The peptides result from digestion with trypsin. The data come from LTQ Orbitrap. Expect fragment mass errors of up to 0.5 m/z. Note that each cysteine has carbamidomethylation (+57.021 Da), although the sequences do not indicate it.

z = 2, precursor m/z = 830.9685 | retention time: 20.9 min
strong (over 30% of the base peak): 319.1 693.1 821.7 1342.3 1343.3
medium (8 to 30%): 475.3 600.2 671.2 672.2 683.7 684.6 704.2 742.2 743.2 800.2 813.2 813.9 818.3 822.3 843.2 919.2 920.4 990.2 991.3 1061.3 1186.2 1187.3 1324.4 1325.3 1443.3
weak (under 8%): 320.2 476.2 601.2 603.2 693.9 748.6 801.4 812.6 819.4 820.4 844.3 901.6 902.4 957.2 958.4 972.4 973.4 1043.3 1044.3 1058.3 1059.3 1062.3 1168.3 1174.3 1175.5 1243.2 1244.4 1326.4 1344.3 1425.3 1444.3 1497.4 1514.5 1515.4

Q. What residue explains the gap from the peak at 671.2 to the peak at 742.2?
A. The residue matching the gap of 71.0 is alanine (A), residue mass 71.0.

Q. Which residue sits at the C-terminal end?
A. Lysine, written K.

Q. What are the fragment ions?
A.
- y3, 319.1
- y5, 475.3
- y6, 603.2
- y7, 704.2
- y8, 818.3
- y9, 919.2
- y10, 990.2
- y11, 1061.3
- y12, 1174.3
- y14++, 693.1
- b5, 600.2
- b6, 671.2
- b7, 742.2
- b8, 843.2
- b9, 957.2
- b10, 1058.3
- b13, 1342.3
- b15, 1514.5
- y8-H2O, 800.2
- y9-NH3, 902.4
- y10-H2O, 972.4
- y11-H2O, 1043.3
- y11-NH3, 1044.3
- y14-H2O++, 683.7
- b11-H2O, 1168.3
- b13-H2O, 1324.4
- prec-H2O++, 821.7
- y5 13C, 476.2
- b5 13C, 601.2
- b6 13C, 672.2
- b7 13C, 743.2
- y8-H2O 13C, 801.4
- y8 13C, 819.4
- b8 13C, 844.3
- y9 13C, 920.4
- b9 13C, 958.4
- y10 13C, 991.3
- b10 13C, 1059.3
- y11 13C, 1062.3
- b13 13C, 1343.3
- b15 13C, 1515.4

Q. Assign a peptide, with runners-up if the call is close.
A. YLPILAATNTQGVTAK (confident, 99%)

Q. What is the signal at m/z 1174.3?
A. At m/z 1174.3 the ion is y12, which denotes the last 12 residues (LAATNTQGVTAK), charge 1+.

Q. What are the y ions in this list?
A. y3, y5, y6, y7, y8, y9, y10, y11, y12 and y14.